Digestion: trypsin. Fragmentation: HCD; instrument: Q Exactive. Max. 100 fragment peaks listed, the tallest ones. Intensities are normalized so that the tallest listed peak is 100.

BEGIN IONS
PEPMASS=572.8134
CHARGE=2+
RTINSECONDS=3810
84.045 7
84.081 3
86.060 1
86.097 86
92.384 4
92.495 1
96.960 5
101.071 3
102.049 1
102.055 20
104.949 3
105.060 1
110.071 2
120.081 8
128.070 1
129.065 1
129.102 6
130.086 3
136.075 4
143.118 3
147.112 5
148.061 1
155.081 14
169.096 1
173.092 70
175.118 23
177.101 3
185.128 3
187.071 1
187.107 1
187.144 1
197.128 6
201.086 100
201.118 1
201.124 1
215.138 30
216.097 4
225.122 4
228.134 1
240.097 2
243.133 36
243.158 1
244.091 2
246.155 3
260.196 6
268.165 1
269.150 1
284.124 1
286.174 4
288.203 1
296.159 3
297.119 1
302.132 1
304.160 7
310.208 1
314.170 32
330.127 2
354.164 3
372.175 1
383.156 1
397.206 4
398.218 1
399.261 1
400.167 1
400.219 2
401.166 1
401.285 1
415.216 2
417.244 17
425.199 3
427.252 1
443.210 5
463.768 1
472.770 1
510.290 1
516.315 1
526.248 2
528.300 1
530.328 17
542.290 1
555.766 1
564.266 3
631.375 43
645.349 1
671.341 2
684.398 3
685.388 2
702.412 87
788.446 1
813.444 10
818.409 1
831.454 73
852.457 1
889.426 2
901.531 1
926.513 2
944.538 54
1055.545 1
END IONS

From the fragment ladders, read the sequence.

The precursor at m/z 572.8134, charge 2+, has a neutral mass of 1143.612 Da.

The y series is read from the C-terminus and starts from water plus a proton (19.018):
y1 175.118: +156.100 = R
y2 304.160: +129.042 = E
y3 417.244: +113.084 = L/I
y4 530.328: +113.084 = L/I
y5 631.375: +101.047 = T
y6 702.412: +71.037 = A
y7 831.454: +129.042 = E
y8 944.538: +113.084 = L/I
Intact peptide (MH+) less the final y ion: 200.08 = perhaps A + E (order unknown)

b ions, from the N-terminus, starting at a proton (1.007):
b2 201.086: +200.079 = perhaps A + E (order unknown)
b3 314.170: +113.084 = L/I
b4 443.210: +129.040 = E

These steps get as far as <200.079>LEATLLER, leaving the gaps open. L is written for L/I.

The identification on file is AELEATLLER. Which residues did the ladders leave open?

200.079 Da is AE, whose residues add up to 200.080.
Calculated mass 1143.614 Da; observed 1143.612 Da.

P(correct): 99%
Annotation: Imm-E-H2O at 84.045, Imm-L/I at 86.097, Imm-E at 102.055, a2 at 173.092, y1 at 175.118, int(TL-CO) at 187.144, int(TL-H2O) at 197.128, b2 at 201.086, int(TL) at 215.138, int(EL-H2O) at 225.122, int(EL) at 243.133, int(EAT-H2O) at 284.124, a3 at 286.174, b3-H2O at 296.159, int(EAT) at 302.132, y2 at 304.160, b3 at 314.170, int(ELE-H2O) at 354.164, int(ELE) at 372.175, int(ATLL) at 399.261, y3-NH3 at 400.219, a4 at 415.216, y3 at 417.244, b4-H2O at 425.199, b4 at 443.210, y8-H2O 2+ at 463.768, y8 2+ at 472.770, y4 at 530.328, y5 at 631.375, y6-H2O at 684.398, y6-NH3 at 685.388, y6 at 702.412, y7-H2O at 813.444, y7 at 831.454, y8 at 944.538